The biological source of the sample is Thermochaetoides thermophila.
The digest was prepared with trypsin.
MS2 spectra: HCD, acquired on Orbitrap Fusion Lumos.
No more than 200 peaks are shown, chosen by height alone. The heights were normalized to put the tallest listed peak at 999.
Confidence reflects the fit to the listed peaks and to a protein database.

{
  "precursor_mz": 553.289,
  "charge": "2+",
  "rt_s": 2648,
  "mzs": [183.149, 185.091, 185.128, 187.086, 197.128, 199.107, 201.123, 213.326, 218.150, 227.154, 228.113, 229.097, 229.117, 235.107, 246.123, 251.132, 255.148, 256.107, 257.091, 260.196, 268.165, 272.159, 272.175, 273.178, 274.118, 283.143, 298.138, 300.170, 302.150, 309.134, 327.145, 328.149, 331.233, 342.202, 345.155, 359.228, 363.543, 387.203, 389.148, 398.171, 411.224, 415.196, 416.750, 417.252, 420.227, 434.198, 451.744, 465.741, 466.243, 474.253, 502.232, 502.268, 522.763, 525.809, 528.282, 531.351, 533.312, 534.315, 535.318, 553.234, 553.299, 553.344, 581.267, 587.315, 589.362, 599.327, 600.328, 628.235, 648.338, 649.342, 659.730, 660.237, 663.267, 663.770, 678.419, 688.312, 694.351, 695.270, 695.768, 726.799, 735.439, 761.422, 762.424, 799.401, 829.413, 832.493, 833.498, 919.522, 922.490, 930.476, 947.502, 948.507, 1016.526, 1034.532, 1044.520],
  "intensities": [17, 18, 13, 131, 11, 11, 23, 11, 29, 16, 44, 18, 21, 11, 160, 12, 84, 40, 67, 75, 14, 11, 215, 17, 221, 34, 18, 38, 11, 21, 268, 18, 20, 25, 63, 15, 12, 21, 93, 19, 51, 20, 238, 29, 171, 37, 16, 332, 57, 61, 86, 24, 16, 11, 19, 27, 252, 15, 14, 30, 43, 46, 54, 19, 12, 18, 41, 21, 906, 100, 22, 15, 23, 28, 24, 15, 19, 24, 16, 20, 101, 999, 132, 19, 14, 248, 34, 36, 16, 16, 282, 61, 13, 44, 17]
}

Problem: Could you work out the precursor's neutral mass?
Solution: 1104.563 Da. Working: subtract the proton mass 1.00728 from the m/z, then multiply by 2.

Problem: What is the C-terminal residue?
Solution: K (lysine).

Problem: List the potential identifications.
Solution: ASWIDLC(cam)LK
Assignment confidence: 0.99

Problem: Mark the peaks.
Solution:
internal ID-CO 201.123
internal ID 229.117
internal SW-CO 246.123
internal SW-H2O 256.107
y2 260.196
internal WI-CO 272.175
internal WI-CO 13C 273.178
internal SW 274.118
internal WI 300.170
b3-H2O 327.145
b3-H2O 13C 328.149
internal IDL 342.202
b3 345.155
internal SWI 387.203
internal DLC(cam) 389.148
internal WID 415.196
y3 420.227
y7-NH3^2+ 465.741
y7-NH3^2+ 13C 466.243
y7^2+ 474.253
internal SWID 502.232
internal WIDL 528.282
y4 533.312
y4 13C 534.315
y5 648.338
y5 13C 649.342
y6 761.422
y6 13C 762.424
y7-NH3 930.476
y7 947.502
y7 13C 948.507
y8-H2O 1016.526
y8 1034.532

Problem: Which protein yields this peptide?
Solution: Ribosomal protein L19 (CTHT_0047080, G0S9T3, Chaetomium thermophilum), residues 702 to 710.

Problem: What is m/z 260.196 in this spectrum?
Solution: The ion y2 gives the peak at m/z 260.196; it corresponds to the last 2 residues (LK), charge 1+.

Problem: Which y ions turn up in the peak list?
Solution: y2, y3, y4, y5, y6, y7 and y8.

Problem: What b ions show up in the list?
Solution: b3.